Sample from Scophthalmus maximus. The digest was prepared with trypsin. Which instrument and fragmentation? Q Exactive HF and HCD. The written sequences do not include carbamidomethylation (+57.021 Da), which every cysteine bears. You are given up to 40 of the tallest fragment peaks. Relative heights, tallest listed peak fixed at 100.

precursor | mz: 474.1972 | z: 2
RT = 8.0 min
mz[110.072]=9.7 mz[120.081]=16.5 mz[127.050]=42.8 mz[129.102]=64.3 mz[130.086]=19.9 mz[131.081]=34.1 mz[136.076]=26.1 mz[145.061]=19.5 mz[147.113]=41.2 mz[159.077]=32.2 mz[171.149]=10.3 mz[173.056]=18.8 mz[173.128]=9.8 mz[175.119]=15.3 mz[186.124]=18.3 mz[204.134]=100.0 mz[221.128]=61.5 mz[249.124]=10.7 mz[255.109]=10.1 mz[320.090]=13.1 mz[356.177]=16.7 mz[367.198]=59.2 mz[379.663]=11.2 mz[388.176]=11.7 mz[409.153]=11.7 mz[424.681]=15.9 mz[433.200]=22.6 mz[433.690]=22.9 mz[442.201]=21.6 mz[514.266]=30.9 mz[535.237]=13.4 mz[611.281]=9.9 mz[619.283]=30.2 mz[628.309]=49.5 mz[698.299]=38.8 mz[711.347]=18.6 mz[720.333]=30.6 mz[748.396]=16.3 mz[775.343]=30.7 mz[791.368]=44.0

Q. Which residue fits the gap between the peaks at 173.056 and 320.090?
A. The residue matching the gap of 147.034 is methionine (M) with oxidation, residue mass 147.035.

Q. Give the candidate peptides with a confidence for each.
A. {"GDM[+15.9949]NFYGK": "strong"}

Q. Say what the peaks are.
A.
120.081 imm F
129.102 y1-H2O
130.086 y1-NH3
136.076 imm Y
145.061 a2
147.113 y1
173.056 b2
186.124 y2-H2O
204.134 y2
249.124 y4-NH3^2+
320.090 b3
356.177 y6-CH4SO^2+
367.198 y3
379.663 y6-NH3^2+
388.176 y6^2+
409.153 internal M[+15.9949]NF
442.201 parent-CH4SO^2+
514.266 y4
611.281 y5-NH3
628.309 y5
711.347 y6-CH4SO
775.343 y6

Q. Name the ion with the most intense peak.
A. The annotation at m/z 204.134 is y2, which stands for the last 2 residues (GK), charge 1+.

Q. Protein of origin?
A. Methylmalonate-semialdehyde/malonate-semialdehyde dehydrogenase [acylating], mitochondrial (ALDH6A1, A0A8D2ZRA8), residues 499 to 506 (shared; other genes: 2).